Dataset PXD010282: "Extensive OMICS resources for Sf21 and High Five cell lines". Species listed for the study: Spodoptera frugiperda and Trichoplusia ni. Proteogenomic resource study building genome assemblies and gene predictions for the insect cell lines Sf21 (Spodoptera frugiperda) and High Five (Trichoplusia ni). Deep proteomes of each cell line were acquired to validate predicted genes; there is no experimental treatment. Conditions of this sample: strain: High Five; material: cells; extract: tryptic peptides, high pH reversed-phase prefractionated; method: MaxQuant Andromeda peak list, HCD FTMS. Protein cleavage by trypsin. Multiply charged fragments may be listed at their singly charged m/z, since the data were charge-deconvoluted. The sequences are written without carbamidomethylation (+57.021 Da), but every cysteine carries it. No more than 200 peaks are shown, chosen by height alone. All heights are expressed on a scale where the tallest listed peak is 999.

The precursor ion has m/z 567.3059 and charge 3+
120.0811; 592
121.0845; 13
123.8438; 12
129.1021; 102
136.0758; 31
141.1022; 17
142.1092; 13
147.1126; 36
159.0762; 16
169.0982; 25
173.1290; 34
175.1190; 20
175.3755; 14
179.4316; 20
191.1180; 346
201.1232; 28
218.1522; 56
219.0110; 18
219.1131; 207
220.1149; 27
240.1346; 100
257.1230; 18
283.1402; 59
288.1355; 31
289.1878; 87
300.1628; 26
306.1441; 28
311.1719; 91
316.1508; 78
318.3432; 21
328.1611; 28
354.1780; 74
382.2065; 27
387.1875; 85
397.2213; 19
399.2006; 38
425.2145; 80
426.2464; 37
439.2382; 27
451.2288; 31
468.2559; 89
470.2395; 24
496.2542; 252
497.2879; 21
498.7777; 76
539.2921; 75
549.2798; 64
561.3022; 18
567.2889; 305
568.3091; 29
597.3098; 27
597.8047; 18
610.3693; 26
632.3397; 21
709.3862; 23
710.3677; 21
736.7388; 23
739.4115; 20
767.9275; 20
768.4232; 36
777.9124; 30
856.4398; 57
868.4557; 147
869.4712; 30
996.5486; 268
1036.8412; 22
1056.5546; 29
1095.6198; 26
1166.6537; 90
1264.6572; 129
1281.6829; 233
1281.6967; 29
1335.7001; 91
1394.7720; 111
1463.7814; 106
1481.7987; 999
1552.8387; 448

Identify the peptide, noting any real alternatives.
FASLDAVKEELAHAAK
Posterior probability: 99%

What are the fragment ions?
  147.1126 y1
  218.1522 y2
  289.1878 y3
  426.2464 y4
  497.2879 y5
  610.3693 y6
  739.4115 y7
  868.4557 y8
  996.5486 y9
  498.7777 y9^2
  1095.6198 y10
  1166.6537 y11
  1281.6829 y12
  1394.7720 y13
  1481.7987 y14
  1552.8387 y15
  219.1131 b2
  306.1441 b3
  129.1021 y1-H2O
  201.1232 y2-NH3
  1264.6572 y12-NH3
  632.3397 y12-H2O^2
  1463.7814 y14-H2O
  288.1355 b3-H2O
  191.1180 a2
  561.3022 p-H2O^3
  159.0762 int AS
  316.1508 int SLD
  387.1875 int KEE
  451.2288 int ELAH
  120.0811 immonium F
  121.0845 immonium F M+1
  220.1149 b2 M+1

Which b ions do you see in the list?
b2 and b3.

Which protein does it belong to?
LOW QUALITY PROTEIN: methyltransferase-like protein 13 (LOC113501336, A0A7E5WC18, Trichoplusia ni), residues 338 to 353.

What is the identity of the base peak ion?
The peak at m/z 1481.7987 belongs to y14, i.e. the last 14 residues (SLDAVKEELAHAAK), charge 1+.

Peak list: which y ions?
y1, y2, y3, y4, y5, y6, y7, y8, y9, y10, y11, y12, y13, y14 and y15.